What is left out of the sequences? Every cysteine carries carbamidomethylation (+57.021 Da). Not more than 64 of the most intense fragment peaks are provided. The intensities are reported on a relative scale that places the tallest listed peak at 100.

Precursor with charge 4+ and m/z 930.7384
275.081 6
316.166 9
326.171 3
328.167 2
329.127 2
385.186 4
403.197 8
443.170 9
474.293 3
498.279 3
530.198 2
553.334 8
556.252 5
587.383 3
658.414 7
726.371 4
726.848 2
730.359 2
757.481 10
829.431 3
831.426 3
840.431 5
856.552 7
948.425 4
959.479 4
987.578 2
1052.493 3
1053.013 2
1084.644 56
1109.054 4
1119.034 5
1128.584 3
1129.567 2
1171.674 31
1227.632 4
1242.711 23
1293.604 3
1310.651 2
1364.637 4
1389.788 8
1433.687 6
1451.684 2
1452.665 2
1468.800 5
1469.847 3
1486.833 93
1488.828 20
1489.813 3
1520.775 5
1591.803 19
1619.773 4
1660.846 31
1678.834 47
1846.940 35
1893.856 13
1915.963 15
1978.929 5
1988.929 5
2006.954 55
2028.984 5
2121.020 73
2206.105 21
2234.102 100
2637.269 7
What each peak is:
474.293  y4
658.414  y6 +AL
757.481  y7 +V
856.552  y8 +V
1084.644  y10 +PM
1171.674  y11 +S
1242.711  y12 +A
1389.788  y13 +F
1486.833  y14 +P
553.334  b5
1520.775  b13
1846.940  b17
2006.954  b18 +C
2121.020  b19 +N
2234.102  b20 +L
1660.846  b15-H2O
831.426  b15-NH3^2
1052.493  b19-NH3^2
2206.105  a20
275.081  internal CN
316.166  internal PFA
326.171  internal PID
328.167  internal PMV
329.127  internal PAC
403.197  internal PFAS
443.170  internal PACN
556.252  internal PACNL
Sequences that fit: {"KVPIDHRPETSPYASPACNLPFASPMVVALDVLK": "high, 99%"}
Modifications: only the fixed ones
Formula: C168H267N43O48S2
Calculated mass: 3718.9215 Da
Mass error: +0.8 ppm
Bond coverage: 14 of 33
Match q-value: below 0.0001
Protein: Uncharacterized protein (SMACR_08204, A0A8S8ZES2)
Species: Sordaria macrospora
Observed mass: 3718.924 Da

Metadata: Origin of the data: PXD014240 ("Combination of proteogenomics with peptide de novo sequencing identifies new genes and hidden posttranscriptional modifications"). The sample analysed here came from Sordaria macrospora. Sample details: strain: R19027 (wild type); genotype: wild type; genome: PRJNA391581; material: mycelium; time: 7 days; medium: BMM liquid medium; method: trypsin digestion, pH 8. Proteolysis: trypsin.